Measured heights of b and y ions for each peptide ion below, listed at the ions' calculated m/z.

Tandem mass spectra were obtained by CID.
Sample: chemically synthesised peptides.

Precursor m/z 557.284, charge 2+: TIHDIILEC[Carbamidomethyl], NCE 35
179.048 | 417 [y(1)] / 215.139 | 21 [b(2)] / 308.091 | 371 [y(2)] / 347.200 | 8 [b(6)^2+] /
352.198 | 26 [b(3)] / 421.175 | 514 [y(3)] / 467.225 | 44 [b(4)] / 468.263 | 244 [b(8)^2+] /
534.259 | 270 [y(4)] / 580.309 | 178 [b(5)] / 647.343 | 16 [y(5)] / 693.393 | 675 [b(6)] /
762.370 | 18 [y(6)] / 806.477 | 897 [b(7)] / 899.429 | 21 [y(7)] / 935.520 | 999 [b(8)]

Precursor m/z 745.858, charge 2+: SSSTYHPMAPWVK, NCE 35
246.181 | 16 [y(2)] / 262.103 | 2 [b(3)] / 332.140 | 3 [b(6)^2+] / 363.151 | 10 [b(4)] /
366.199 | 3 [y(6)^2+] / 414.725 | 15 [y(7)^2+] / 432.261 | 32 [y(3)] / 446.187 | 17 [b(8)^2+] /
483.255 | 59 [y(8)^2+] / 526.214 | 31 [b(5)] / 529.313 | 231 [y(4)] / 530.232 | 54 [b(10)^2+] /
564.787 | 27 [y(9)^2+] / 600.350 | 76 [y(5)] / 615.310 | 60 [y(10)^2+] / 623.271 | 56 [b(11)^2+] /
658.826 | 160 [y(11)^2+] / 663.273 | 427 [b(6)] / 672.806 | 57 [b(12)^2+] / 702.342 | 48 [y(12)^2+] /
731.391 | 78 [y(6)] / 760.326 | 12 [b(7)] / 828.444 | 999 [y(7)] / 891.367 | 47 [b(8)] /
962.404 | 226 [b(9)] / 965.503 | 298 [y(8)] / 1059.456 | 20 [b(10)] / 1128.566 | 95 [y(9)] /
1229.614 | 19 [y(10)] / 1245.536 | 107 [b(11)] / 1316.646 | 11 [y(11)] / 1344.604 | 162 [b(12)]

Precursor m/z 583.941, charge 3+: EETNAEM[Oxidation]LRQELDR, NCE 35
175.119 | 10 [y(1)] / 202.119 | 1 [y(3)^2+] / 259.092 | 19 [b(2)] / 266.640 | 2 [y(4)^2+] /
290.146 | 19 [y(2)] / 330.669 | 21 [y(5)^2+] / 360.140 | 1 [b(3)] / 403.230 | 89 [y(3)] /
408.720 | 340 [y(6)^2+] / 465.262 | 239 [y(7)^2+] / 474.183 | 9 [b(4)] / 532.273 | 37 [y(4)] /
538.779 | 318 [y(8)^2+] / 545.220 | 34 [b(5)] / 545.745 | 34 [b(9)^2+] / 603.301 | 999 [y(9)^2+] /
609.775 | 3 [b(10)^2+] / 638.819 | 590 [y(10)^2+] / 660.331 | 86 [y(5)] / 695.841 | 322 [y(11)^2+] /
730.838 | 2 [b(12)^2+] / 746.365 | 253 [y(12)^2+] / 788.351 | 21 [b(13)^2+] / 816.432 | 56 [y(6)] /
821.298 | 2 [b(7)] / 929.516 | 1 [y(7)] / 934.382 | 7 [b(8)] / 1090.483 | 1 [b(9)]

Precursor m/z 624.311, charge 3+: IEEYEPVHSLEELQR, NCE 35
175.119 | 1 [y(1)] / 208.634 | 1 [y(3)^2+] / 243.134 | 74 [b(2)] / 273.156 | 1 [y(4)^2+] /
303.178 | 3 [y(2)] / 337.677 | 1 [y(5)^2+] / 372.177 | 24 [b(3)] / 394.219 | 2 [y(6)^2+] /
416.262 | 6 [y(3)] / 437.735 | 1 [y(7)^2+] / 499.235 | 6 [b(8)^2+] / 506.265 | 20 [y(8)^2+] /
535.240 | 12 [b(4)] / 542.751 | 6 [b(9)^2+] / 545.304 | 11 [y(4)] / 599.293 | 8 [b(10)^2+] /
604.325 | 136 [y(10)^2+] / 664.282 | 23 [b(5)] / 668.846 | 57 [y(11)^2+] / 674.347 | 17 [y(5)] /
728.336 | 8 [b(12)^2+] / 750.378 | 234 [y(12)^2+] / 761.335 | 1 [b(6)] / 784.878 | 4 [b(13)^2+] /
787.431 | 12 [y(6)] / 814.899 | 999 [y(13)^2+] / 848.907 | 5 [b(14)^2+] / 860.404 | 4 [b(7)] /
874.463 | 14 [y(7)] / 879.421 | 197 [y(14)^2+] / 997.463 | 1 [b(8)] / 1011.522 | 4 [y(8)] /
1084.495 | 3 [b(9)] / 1110.590 | 1 [y(9)] / 1197.579 | 1 [b(10)] / 1207.643 | 5 [y(10)] /
1326.621 | 1 [b(11)] / 1336.686 | 1 [y(11)] / 1455.664 | 1 [b(12)]

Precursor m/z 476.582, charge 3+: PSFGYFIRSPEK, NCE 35
147.113 | 16 [y(1)] / 185.092 | 46 [b(2)] / 187.108 | 1 [y(3)^2+] / 276.155 | 1 [y(2)] /
308.674 | 2 [y(5)^2+] / 332.160 | 6 [b(3)] / 365.216 | 4 [y(6)^2+] / 373.208 | 6 [y(3)] /
389.182 | 8 [b(4)] / 438.751 | 26 [y(7)^2+] / 460.240 | 13 [y(4)] / 484.753 | 6 [b(8)^2+] /
520.282 | 32 [y(8)^2+] / 528.269 | 11 [b(9)^2+] / 548.793 | 196 [y(9)^2+] / 552.245 | 14 [b(5)] /
576.795 | 10 [b(10)^2+] / 616.341 | 21 [y(5)] / 622.327 | 865 [y(10)^2+] / 641.317 | 186 [b(11)^2+] /
665.843 | 999 [y(11)^2+] / 699.314 | 15 [b(6)] / 729.425 | 11 [y(6)] / 812.398 | 5 [b(7)] /
876.494 | 12 [y(7)] / 968.499 | 9 [b(8)] / 1039.557 | 1 [y(8)] / 1055.531 | 7 [b(9)] /
1096.579 | 2 [y(9)]

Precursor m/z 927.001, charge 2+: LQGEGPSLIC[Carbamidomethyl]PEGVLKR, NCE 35
299.171 | 17 [b(3)] / 303.214 | 13 [y(2)] / 416.298 | 89 [y(3)] / 428.214 | 30 [b(4)] /
479.761 | 5 [y(8)^2+] / 485.235 | 15 [b(5)] / 515.366 | 23 [y(4)] / 536.303 | 7 [y(9)^2+] /
572.388 | 203 [y(5)] / 582.288 | 8 [b(6)] / 636.361 | 48 [y(11)^2+] / 669.320 | 14 [b(7)] /
684.887 | 103 [y(12)^2+] / 701.430 | 30 [y(6)] / 713.398 | 486 [y(13)^2+] / 777.919 | 80 [y(14)^2+] /
782.404 | 76 [b(8)] / 798.483 | 662 [y(7)] / 806.430 | 776 [y(15)^2+] / 870.459 | 77 [y(16)^2+] /
895.488 | 184 [b(9)] / 958.514 | 999 [y(8)] / 1055.519 | 92 [b(10)] / 1071.598 | 552 [y(9)] /
1152.572 | 2 [b(11)] / 1184.682 | 194 [y(10)] / 1271.714 | 44 [y(11)] / 1281.614 | 71 [b(12)] /
1338.636 | 4 [b(13)] / 1368.767 | 239 [y(12)] / 1425.788 | 224 [y(13)] / 1437.704 | 57 [b(14)] /
1550.788 | 21 [b(15)] / 1554.831 | 13 [y(14)] / 1611.852 | 114 [y(15)] / 1678.883 | 50 [b(16)]

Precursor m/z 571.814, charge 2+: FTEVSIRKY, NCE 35
182.081 | 57 [y(1)] / 249.123 | 106 [b(2)] / 290.184 | 2 [y(4)^2+] / 310.176 | 46 [y(2)] /
333.700 | 18 [y(5)^2+] / 378.166 | 97 [b(3)] / 383.235 | 37 [y(6)^2+] / 417.229 | 13 [b(7)^2+] /
447.756 | 252 [y(7)^2+] / 466.277 | 137 [y(3)] / 477.234 | 248 [b(4)] / 481.277 | 133 [b(8)^2+] /
498.280 | 249 [y(8)^2+] / 564.266 | 3 [b(5)] / 579.361 | 79 [y(4)] / 666.393 | 999 [y(5)] /
677.350 | 6 [b(6)] / 765.462 | 297 [y(6)] / 833.452 | 86 [b(7)] / 894.504 | 253 [y(7)] /
961.547 | 86 [b(8)] / 995.552 | 24 [y(8)]

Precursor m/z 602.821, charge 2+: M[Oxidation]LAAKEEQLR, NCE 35
175.119 | 32 [y(1)] / 261.127 | 351 [b(2)] / 266.152 | 7 [b(5)^2+] / 288.203 | 53 [y(2)] /
332.164 | 384 [b(3)] / 395.194 | 8 [b(7)^2+] / 401.725 | 63 [y(6)^2+] / 403.201 | 130 [b(4)] /
416.262 | 232 [y(3)] / 437.243 | 84 [y(7)^2+] / 459.223 | 6 [b(8)^2+] / 472.762 | 593 [y(8)^2+] /
515.766 | 8 [b(9)^2+] / 529.304 | 137 [y(9)^2+] / 531.296 | 31 [b(5)] / 545.304 | 373 [y(4)] /
660.339 | 101 [b(6)] / 674.347 | 999 [y(5)] / 789.381 | 100 [b(7)] / 802.442 | 701 [y(6)] /
873.479 | 895 [y(7)] / 917.440 | 34 [b(8)] / 944.516 | 753 [y(8)] / 1030.524 | 64 [b(9)] /
1057.600 | 33 [y(9)]

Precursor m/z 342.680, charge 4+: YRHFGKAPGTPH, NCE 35
127.068 | 9 [y(2)^2+] / 153.082 | 9 [b(3)^3+] / 156.077 | 357 [y(1)] / 160.589 | 3 [b(2)^2+] /
177.592 | 27 [y(3)^2+] / 206.103 | 45 [y(4)^2+] / 221.112 | 8 [b(5)^3+] / 229.119 | 536 [b(3)^2+] /
236.466 | 35 [y(7)^3+] / 253.130 | 279 [y(2)] / 254.629 | 999 [y(5)^2+] / 263.810 | 43 [b(6)^3+] /
287.489 | 214 [b(7)^3+] / 290.148 | 89 [y(6)^2+] / 302.653 | 115 [b(4)^2+] / 304.496 | 790 [y(9)^3+] /
319.840 | 668 [b(8)^3+] / 320.172 | 668 [b(2)] / 331.164 | 958 [b(5)^2+] / 350.182 | 157 [y(10)^3+] /
354.177 | 83 [y(3)] / 354.195 | 83 [y(7)^2+] / 372.530 | 103 [b(10)^3+] / 382.706 | 458 [y(8)^2+] /
395.211 | 590 [b(6)^2+] / 402.216 | 104 [y(11)^3+] / 404.881 | 497 [b(11)^3+] / 411.199 | 419 [y(4)] /
430.730 | 509 [b(7)^2+] / 456.240 | 478 [y(9)^2+] / 457.231 | 802 [b(3)] / 479.256 | 18 [b(8)^2+] /
508.251 | 340 [y(5)] / 558.291 | 269 [b(10)^2+] / 579.289 | 109 [y(6)] / 604.299 | 39 [b(4)] /
661.320 | 51 [b(5)] / 707.383 | 2 [y(7)] / 764.405 | 2 [y(8)] / 789.415 | 2 [b(6)] /
860.453 | 1 [b(7)]

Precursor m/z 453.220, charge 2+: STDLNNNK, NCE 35
147.113 | 47 [y(1)] / 189.087 | 266 [b(2)] / 245.124 | 4 [y(4)^2+] / 261.156 | 61 [y(2)] /
304.114 | 152 [b(3)] / 359.180 | 56 [y(6)^2+] / 375.199 | 83 [y(3)] / 409.704 | 70 [y(7)^2+] /
417.198 | 144 [b(4)] / 489.242 | 286 [y(4)] / 531.241 | 60 [b(5)] / 602.326 | 215 [y(5)] /
645.284 | 71 [b(6)] / 717.353 | 999 [y(6)] / 759.327 | 42 [b(7)] / 818.400 | 8 [y(7)]

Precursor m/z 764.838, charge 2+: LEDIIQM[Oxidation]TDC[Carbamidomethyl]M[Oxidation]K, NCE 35
243.134 | 72 [b(2)] / 294.148 | 44 [y(2)] / 358.161 | 424 [b(3)] / 409.148 | 3 [y(6)^2+] /
454.179 | 204 [y(3)] / 471.245 | 394 [b(4)] / 473.177 | 31 [y(7)^2+] / 529.719 | 84 [y(8)^2+] /
569.206 | 289 [y(4)] / 584.329 | 323 [b(5)] / 586.261 | 29 [y(9)^2+] / 643.775 | 185 [y(10)^2+] /
670.253 | 417 [y(5)] / 708.296 | 45 [y(11)^2+] / 712.388 | 165 [b(6)] / 817.289 | 607 [y(6)] /
859.423 | 155 [b(7)] / 945.347 | 999 [y(7)] / 960.471 | 108 [b(8)] / 1058.432 | 736 [y(8)] /
1075.498 | 155 [b(9)] / 1171.516 | 113 [y(9)] / 1235.528 | 41 [b(10)] / 1286.542 | 196 [y(10)] /
1382.564 | 54 [b(11)] / 1415.585 | 3 [y(11)]

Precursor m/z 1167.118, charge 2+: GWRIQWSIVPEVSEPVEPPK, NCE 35
341.218 | 161 [y(3)] / 400.209 | 12 [b(3)] / 470.261 | 38 [y(4)] / 513.293 | 12 [b(4)] /
555.787 | 6 [y(10)^2+] / 569.329 | 7 [y(5)] / 604.314 | 3 [y(11)^2+] / 612.338 | 6 [b(10)^2+] /
641.352 | 40 [b(5)] / 653.848 | 5 [y(12)^2+] / 666.382 | 263 [y(6)] / 710.390 | 6 [y(13)^2+] /
726.393 | 5 [b(12)^2+] / 795.425 | 30 [y(7)] / 827.431 | 43 [b(6)] / 834.431 | 5 [b(14)^2+] /
882.457 | 113 [y(8)] / 914.463 | 48 [b(7)] / 932.491 | 8 [b(16)^2+] / 967.517 | 19 [y(17)^2+] /
981.525 | 101 [y(9)] / 1027.547 | 157 [b(8)] / 1045.539 | 42 [b(18)^2+] / 1045.568 | 42 [y(18)^2+] /
1094.065 | 15 [b(19)^2+] / 1110.568 | 25 [y(10)] / 1126.616 | 999 [b(9)] / 1138.607 | 12 [y(19)^2+] /
1207.620 | 664 [y(11)] / 1223.668 | 23 [b(10)] / 1306.689 | 131 [y(12)] / 1352.711 | 157 [b(11)] /
1419.773 | 33 [y(13)] / 1451.779 | 185 [b(12)] / 1506.805 | 44 [y(14)] / 1538.811 | 70 [b(13)] /
1667.854 | 439 [b(14)] / 1692.884 | 23 [y(15)] / 1764.907 | 10 [b(15)] / 1820.943 | 9 [y(16)] /
1863.975 | 128 [b(16)] / 1934.027 | 9 [y(17)] / 1993.018 | 869 [b(17)]

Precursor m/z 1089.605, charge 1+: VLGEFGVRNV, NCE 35
388.230 | 15 [y(3)] / 399.224 | 9 [b(4)] / 487.299 | 9 [y(4)] / 544.320 | 21 [y(5)] /
546.292 | 13 [b(5)] / 603.314 | 30 [b(6)] / 691.389 | 406 [y(6)] / 702.382 | 37 [b(7)] /
820.431 | 15 [y(7)] / 858.483 | 241 [b(8)] / 877.453 | 43 [y(8)] / 972.526 | 145 [b(9)] /
990.537 | 999 [y(9)]